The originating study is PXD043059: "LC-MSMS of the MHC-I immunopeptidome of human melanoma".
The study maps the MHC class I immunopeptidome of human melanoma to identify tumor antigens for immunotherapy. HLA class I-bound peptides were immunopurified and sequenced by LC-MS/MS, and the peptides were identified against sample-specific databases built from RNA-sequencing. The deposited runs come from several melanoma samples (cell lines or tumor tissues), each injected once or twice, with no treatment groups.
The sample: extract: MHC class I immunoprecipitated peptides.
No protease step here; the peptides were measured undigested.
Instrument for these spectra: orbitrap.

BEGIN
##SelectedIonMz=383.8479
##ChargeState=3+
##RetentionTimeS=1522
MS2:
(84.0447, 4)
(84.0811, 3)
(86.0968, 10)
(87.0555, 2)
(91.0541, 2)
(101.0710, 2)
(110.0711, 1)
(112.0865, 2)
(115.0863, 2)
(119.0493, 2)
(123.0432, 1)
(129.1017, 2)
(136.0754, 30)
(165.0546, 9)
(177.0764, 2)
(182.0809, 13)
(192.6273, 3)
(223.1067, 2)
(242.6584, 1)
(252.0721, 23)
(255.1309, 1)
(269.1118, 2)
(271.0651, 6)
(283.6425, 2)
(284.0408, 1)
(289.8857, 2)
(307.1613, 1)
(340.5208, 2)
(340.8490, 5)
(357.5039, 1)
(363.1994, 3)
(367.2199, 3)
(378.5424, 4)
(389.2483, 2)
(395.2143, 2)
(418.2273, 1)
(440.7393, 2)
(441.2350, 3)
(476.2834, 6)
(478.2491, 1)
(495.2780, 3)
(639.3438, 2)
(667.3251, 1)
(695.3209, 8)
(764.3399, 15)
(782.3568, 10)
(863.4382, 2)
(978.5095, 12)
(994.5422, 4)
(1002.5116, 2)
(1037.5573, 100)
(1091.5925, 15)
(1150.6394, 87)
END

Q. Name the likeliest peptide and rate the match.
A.
1) RTHNGESVSY	0.99

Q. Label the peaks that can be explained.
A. 84.0447 Imm-E-H2O, 87.0555 Imm-N, 110.0711 Imm-H, 112.0865 Imm-R-NH3, 136.0754 Imm-Y, 182.0809 y1, 255.1309 b4^2, 269.1118 y2, 283.6425 b5^2, 367.2199 a3, 395.2143 b3, 667.3251 a6, 695.3209 b6, 764.3399 b7-H2O, 782.3568 b7
Likely also present: RARQYSTRL, charge 3, m/z 384.22; its peaks: 389.2483 y3, 476.2834 y4, 639.3438 y5, 994.5422 y8